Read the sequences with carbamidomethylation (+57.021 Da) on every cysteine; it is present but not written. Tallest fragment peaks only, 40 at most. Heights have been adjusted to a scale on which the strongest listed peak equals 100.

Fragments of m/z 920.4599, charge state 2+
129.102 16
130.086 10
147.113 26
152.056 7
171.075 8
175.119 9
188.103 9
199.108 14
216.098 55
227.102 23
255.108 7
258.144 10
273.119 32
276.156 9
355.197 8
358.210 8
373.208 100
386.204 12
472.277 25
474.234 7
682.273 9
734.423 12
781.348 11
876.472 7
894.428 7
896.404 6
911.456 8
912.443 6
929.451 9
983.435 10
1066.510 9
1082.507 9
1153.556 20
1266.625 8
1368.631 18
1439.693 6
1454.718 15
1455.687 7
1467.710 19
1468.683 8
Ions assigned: y1-H2O = 129.102, y1-NH3 = 130.086, y1 = 147.113, a2 = 188.103, int(PE-CO) = 199.108, b2 = 216.098, int(PE) = 227.102, b3-H2O = 255.108, y2-H2O = 258.144, b3 = 273.119, y2 = 276.156, y3-H2O = 355.197, a4 = 358.210, y3 = 373.208, b4 = 386.204, y4 = 472.277, b9-NH3 = 894.428, b9 = 911.456, y8 = 929.451, y9 = 1066.510, y10 = 1153.556, y11 = 1266.625, b13 = 1368.631, y13 = 1454.718, b14 = 1467.710
Candidates:
1. NTGISTISHNVEDVPEK (99%)
Modifications: none
Elemental formula: C77H126N22O30
Calculated mass: 1838.9010 Da
Matched intensity: 79%
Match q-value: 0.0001
Observed mass: 1838.905 Da
Stretches of unproven order: N1-T2, S5-T6, N10-D13

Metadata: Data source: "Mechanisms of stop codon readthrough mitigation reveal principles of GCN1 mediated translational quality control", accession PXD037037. Species listed for the study: Caenorhabditis elegans and Homo sapiens. Proteins were cut into peptides with trypsin. The fragmentation method was HCD, and the measurements were made on Q Exactive HF.